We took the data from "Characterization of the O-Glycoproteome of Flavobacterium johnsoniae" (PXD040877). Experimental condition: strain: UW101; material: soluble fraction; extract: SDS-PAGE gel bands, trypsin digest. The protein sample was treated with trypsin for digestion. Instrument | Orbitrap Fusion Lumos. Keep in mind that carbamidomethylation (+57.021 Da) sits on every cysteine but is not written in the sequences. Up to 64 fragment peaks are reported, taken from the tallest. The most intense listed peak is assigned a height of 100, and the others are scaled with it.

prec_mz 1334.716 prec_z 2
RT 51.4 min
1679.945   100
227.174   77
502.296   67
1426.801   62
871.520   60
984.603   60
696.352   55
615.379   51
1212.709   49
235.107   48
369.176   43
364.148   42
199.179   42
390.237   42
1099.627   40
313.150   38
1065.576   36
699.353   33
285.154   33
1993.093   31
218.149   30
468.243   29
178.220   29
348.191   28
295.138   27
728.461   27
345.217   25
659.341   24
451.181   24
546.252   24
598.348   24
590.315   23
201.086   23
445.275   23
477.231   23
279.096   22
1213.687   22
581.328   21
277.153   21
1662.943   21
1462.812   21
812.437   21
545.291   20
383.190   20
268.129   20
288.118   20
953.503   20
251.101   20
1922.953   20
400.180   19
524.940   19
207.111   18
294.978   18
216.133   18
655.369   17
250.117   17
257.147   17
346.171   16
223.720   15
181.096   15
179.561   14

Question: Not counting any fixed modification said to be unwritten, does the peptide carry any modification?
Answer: Yes, this peptide carries methylation on E18.

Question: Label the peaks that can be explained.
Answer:
218.149,y2 +AK
445.275,y4 +NI
502.296,y5 +G
615.379,y6 +L
728.461,y7 +L
871.520,y8 +E(+14.02)
984.603,y9 +L
1099.627,y10 +D
1212.709,y11 +I
1426.801,y13 +DV
1679.945,y16 +PGV
227.174,b2 +IL
390.237,b3 +Y
590.315,b5 +AE
598.348,y6-NH3
659.341,b6-H2O
1922.953,b18-H2O
199.179,a2
201.086,AE internal
207.111,YA-CO internal
235.107,YA internal
257.147,LE(+14.02) internal
277.153,LY internal
285.154,LGN internal
288.118,AES internal
295.138,PTN-H2O internal
313.150,PTN internal
348.191,LYA internal
364.148,YAE internal
369.176,PGVD internal
400.180,SPTN internal
451.181,YAES internal
468.243,PGVDV internal
477.231,LYAE internal
581.328,PGVDVI internal

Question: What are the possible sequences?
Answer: ILYAESPTNPGVDVIDLE(+14.02)LLGNIAK [0.90]

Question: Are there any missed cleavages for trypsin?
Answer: Zero.

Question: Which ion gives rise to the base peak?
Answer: m/z 1679.945 is identified as y16, representing the last 16 residues (PGVDVIDLELLGNIAK), charge 1+.

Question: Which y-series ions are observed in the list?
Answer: y2, y4, y5, y6, y7, y8, y9, y10, y11, y13 and y16.

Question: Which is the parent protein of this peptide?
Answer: O-succinylhomoserine sulfhydrylase (metZ, A5FJU8), residues 150 to 174.